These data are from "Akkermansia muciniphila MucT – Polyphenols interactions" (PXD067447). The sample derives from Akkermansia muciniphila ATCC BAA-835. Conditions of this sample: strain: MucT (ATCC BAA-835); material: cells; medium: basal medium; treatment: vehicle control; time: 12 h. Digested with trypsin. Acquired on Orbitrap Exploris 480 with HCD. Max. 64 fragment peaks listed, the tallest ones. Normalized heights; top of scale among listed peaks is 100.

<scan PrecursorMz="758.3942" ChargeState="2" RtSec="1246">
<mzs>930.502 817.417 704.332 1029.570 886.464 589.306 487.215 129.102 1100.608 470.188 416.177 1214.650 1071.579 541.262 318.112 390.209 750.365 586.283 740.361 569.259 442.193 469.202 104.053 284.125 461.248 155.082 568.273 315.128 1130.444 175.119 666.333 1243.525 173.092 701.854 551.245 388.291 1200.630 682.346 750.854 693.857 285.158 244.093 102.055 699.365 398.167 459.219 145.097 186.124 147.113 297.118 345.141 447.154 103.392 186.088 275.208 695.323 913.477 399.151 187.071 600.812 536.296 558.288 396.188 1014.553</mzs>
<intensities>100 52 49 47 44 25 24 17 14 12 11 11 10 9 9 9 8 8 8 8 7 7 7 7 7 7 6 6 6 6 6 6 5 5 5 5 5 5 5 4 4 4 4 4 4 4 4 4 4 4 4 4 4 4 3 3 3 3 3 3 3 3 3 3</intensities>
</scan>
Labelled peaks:
y1 +R	175.119
y3 +SQ	390.209
y4 +A	461.248
y5 +Q	589.306
y6 +D	704.332
y7 +I	817.417
y8 +L	930.502
y9 +V	1029.570
y10 +A	1100.608
y11 +N	1214.650
b2 +AT	173.092
b4 +EN	416.177
b5 +A	487.215
b6 +V	586.283
b7 +L	699.365
y8-NH3	913.477
b2-H2O	155.082
b3-H2O	284.125
b4-H2O	398.167
b4-NH3	399.151
b5-H2O	469.202
b5-NH3	470.188
b6-H2O	568.273
b6-NH3	569.259
b7-NH3	682.346
a2	145.097
a5	459.219
a6	558.288
NA internal	186.088
EN internal	244.093
NAV internal	285.158
ENA-H2O internal	297.118
ENA internal	315.128
TEN internal	345.141
immonium E	102.055
First choice: ATENAVLIDQASQR (very high, 99%)
Elemental formula: C62H106N20O24 | Monoisotopic mass: 1514.7689 Da | Precursor error: +3.3 ppm | Share of listed intensity explained: 70% | Bond coverage: 11 of 13 | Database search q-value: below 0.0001 | Protein: DNA mismatch repair protein MutS (mutS, B2UMX9) | Protein positions: 243-256 | Precursor neutral mass: 1514.774 Da | Residues the ladder does not order: A1-T2, S12-Q13